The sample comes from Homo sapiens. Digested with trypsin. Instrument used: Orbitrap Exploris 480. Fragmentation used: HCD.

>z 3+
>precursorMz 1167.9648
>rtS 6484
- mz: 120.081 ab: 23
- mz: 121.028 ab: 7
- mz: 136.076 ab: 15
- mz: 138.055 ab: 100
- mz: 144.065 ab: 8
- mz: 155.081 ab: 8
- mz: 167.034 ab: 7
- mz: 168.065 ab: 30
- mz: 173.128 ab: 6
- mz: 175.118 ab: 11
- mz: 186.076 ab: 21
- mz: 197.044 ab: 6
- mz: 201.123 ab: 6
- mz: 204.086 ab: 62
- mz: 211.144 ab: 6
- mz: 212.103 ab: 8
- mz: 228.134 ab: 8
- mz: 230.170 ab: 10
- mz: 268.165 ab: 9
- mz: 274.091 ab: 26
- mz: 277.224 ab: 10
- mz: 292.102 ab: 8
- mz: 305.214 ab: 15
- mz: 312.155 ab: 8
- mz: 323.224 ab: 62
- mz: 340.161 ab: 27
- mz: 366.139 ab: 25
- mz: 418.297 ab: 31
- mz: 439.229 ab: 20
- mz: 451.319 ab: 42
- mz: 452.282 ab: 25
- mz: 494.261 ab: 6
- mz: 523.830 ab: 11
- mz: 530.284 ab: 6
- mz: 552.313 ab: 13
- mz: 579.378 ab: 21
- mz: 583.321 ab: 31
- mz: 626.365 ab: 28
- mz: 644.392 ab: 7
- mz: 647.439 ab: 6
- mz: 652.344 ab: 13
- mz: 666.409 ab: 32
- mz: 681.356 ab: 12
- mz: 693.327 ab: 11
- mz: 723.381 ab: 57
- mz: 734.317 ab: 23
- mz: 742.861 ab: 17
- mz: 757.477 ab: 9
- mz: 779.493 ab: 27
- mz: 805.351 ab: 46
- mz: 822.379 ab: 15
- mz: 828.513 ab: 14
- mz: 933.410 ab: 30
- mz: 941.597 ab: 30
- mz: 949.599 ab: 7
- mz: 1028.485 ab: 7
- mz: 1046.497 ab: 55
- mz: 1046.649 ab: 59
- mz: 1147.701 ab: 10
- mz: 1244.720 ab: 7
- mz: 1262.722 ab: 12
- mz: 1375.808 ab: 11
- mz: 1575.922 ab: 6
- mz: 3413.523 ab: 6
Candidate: (tmtpro)-FMC(triox)AQLPNQVLESISIIDTPGILSGAK(tmtpro)
Conf.: 0.90
Lower-ranked matches: none found
PTMs: a TMTpro tag on the N-terminus, trioxidation on C3 and a TMTpro tag on K27
Chemical formula: C142[13C]14H259N33[15N]4O48S2
Precursor error: -0.9 ppm
Backbone bonds with an ion: 16 of 26
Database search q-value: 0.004
Observed mass: 3500.873 Da
Identified fragments:
451.32	y1
579.38	y3
666.41	y4
779.49	y5
949.60	y7
1046.65	y8
523.83	y8++
1147.70	y9
1262.72	y10
1375.81	y11
1575.92	y13
452.28	b1
583.32	b2
734.32	b3
805.35	b4
933.41	b5
1046.50	b6
1244.72	y10-H2O
1028.49	b6-H2O
268.17	int PGI
340.16	int PNQ
439.23	int PNQV
552.31	int PNQVL
681.36	int PNQVLE
120.08	immonium F
305.21	tag ion